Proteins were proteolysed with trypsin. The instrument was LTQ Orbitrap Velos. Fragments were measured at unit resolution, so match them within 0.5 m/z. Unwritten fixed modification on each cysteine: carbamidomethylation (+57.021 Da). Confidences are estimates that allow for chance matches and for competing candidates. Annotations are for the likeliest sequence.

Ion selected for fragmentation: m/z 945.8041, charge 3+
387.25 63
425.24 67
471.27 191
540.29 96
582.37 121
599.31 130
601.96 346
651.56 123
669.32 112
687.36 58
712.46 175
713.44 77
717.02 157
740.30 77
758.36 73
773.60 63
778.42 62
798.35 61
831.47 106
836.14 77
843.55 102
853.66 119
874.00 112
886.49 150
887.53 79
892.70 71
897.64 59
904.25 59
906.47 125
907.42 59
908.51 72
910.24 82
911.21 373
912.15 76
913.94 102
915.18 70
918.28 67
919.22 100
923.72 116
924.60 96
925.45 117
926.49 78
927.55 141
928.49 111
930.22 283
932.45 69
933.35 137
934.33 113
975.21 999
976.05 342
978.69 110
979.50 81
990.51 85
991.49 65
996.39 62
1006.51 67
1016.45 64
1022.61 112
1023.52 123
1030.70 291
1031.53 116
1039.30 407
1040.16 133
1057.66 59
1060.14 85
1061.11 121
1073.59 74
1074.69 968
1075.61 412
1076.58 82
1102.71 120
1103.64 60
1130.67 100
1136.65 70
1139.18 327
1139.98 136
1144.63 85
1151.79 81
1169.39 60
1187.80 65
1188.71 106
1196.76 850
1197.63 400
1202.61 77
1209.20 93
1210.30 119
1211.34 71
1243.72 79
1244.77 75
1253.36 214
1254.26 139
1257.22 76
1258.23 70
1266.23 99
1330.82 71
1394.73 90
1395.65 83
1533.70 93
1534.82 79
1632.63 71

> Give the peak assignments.
387.25 y3 +VLR
778.42 y6 +YLD
906.47 y8 +GA
1074.69 y10 +PA
1202.61 y11 +K
601.96 y11^2
651.56 y12^2 +V
919.22 y16^2
1039.30 y19^2 +LGA
1139.18 y21^2 +EA
1196.76 y22^2 +D
874.00 y24^3 +LL
687.36 b6
758.36 b7 +A
930.22 b17^2
831.47 y7-H2O
1057.66 y10-NH3
1030.70 y19-H2O^2
540.29 b5-H2O
669.32 b6-H2O
740.30 b7-H2O
907.42 y8 M+1
1075.61 y10 M+1

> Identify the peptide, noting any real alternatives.
- ESLLDEALGADCLM(+15.99)VKPAGAYLDVLR (0.99)

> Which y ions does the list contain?
y3, y6, y8, y10, y11, y12, y16, y19, y21, y22 and y24.